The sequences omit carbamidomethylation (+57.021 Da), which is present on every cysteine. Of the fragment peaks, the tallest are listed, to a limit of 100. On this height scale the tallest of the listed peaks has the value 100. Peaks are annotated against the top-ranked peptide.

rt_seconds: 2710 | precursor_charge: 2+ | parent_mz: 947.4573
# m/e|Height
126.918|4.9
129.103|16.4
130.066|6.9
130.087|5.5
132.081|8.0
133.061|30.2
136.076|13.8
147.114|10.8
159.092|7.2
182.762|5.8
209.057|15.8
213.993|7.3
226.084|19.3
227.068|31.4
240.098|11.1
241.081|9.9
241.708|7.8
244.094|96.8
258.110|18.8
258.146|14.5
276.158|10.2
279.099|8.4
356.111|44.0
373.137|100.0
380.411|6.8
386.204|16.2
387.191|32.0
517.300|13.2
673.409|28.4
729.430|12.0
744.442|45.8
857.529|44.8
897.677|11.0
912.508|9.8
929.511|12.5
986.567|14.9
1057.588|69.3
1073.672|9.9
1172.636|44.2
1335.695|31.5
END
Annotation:
136.076: immonium Y
159.092: immonium W
226.084: b2-H2O
227.068: b2-NH3
244.094: b2
258.110: y2-H2O
279.099: YD internal
356.111: b3-NH3
373.137: b3
517.300: y4
673.409: y5
744.442: y6
857.529: y7
986.567: y8
1172.636: y10
1335.695: y11
Assignment: DQEWYDAEIARKLQE (99%)
Mods: none
Monoisotopic mass: 1892.8905 Da
Mass error: +5.1 ppm
Observed mass: 1892.900 Da

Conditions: Taxonomy: Homo sapiens. Fragmentation mode: HCD.